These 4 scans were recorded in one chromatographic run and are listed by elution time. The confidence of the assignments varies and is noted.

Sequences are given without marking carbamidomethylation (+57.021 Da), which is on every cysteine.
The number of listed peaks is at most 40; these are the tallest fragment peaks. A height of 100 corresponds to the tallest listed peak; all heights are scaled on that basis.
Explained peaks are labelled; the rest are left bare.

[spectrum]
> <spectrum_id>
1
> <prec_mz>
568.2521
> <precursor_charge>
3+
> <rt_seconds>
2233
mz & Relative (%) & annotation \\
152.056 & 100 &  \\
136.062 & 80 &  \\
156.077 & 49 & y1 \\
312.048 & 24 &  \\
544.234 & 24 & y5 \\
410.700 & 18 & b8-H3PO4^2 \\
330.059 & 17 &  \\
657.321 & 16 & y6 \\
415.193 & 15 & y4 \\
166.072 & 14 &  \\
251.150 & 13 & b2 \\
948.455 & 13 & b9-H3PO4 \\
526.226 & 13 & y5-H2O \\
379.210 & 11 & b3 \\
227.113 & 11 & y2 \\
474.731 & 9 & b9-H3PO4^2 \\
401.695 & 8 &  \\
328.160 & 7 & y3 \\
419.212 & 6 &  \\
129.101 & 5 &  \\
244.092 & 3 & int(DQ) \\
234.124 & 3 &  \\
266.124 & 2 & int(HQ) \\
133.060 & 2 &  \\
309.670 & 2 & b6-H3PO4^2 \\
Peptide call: LHQLS(+79.97)GSDQLESTAH
Chance of being right: 75%
Not ruled out: LHQLSGS(+79.97)DQLESTAH (20%)
Localization is not certain.

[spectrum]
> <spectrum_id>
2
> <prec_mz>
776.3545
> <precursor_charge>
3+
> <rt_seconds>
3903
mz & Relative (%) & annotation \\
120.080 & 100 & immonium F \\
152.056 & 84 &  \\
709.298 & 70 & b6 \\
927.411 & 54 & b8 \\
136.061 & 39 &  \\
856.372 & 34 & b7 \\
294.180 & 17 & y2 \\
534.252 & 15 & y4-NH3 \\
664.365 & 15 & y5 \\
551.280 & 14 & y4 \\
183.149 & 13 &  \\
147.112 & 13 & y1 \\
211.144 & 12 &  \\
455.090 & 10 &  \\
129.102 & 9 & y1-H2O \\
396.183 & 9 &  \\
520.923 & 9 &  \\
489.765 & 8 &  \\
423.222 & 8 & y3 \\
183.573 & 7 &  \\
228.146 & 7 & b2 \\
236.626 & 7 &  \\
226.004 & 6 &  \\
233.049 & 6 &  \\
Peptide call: RATS(+79.97)NVFAMFDQSQIQEFK
Chance of being right: 65%
Not ruled out: RAT(+79.97)SNVFAMFDQSQIQEFK (30%)
Localization is not certain.

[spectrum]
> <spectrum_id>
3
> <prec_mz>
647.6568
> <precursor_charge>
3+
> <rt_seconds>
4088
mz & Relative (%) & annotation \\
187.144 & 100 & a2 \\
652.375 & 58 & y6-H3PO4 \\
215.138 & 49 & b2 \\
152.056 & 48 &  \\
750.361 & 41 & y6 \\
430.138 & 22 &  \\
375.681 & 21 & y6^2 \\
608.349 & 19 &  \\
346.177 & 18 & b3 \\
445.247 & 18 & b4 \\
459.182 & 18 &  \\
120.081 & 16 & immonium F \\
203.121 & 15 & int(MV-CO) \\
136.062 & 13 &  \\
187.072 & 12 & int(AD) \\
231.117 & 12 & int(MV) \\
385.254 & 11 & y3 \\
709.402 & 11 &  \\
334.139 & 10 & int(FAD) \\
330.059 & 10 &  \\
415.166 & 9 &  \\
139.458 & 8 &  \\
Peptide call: TIMVLFADQATPTS(+79.97)PIR
Chance of being right: 80%
Not ruled out: TIMVLFADQATPT(+79.97)SPIR (10%)
Localization is not certain.

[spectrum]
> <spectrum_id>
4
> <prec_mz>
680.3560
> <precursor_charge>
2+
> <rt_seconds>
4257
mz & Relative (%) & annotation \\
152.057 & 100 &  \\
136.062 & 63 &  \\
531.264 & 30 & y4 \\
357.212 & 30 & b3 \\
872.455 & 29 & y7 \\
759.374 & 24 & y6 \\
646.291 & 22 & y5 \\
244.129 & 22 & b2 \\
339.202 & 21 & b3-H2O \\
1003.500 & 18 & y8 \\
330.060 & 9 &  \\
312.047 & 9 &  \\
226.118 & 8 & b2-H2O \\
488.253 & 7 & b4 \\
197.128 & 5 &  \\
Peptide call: (+43.01)-VTLMLLDQNNR
Chance of being right: 90%
Mods: carbamylation on the N-terminus
Elemental formula: C56H98N18O19S

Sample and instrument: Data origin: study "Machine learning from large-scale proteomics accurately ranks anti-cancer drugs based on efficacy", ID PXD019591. In terms of species, the sample is from Homo sapiens. Digestion protease: trypsin. Spectra from Q Exactive Plus.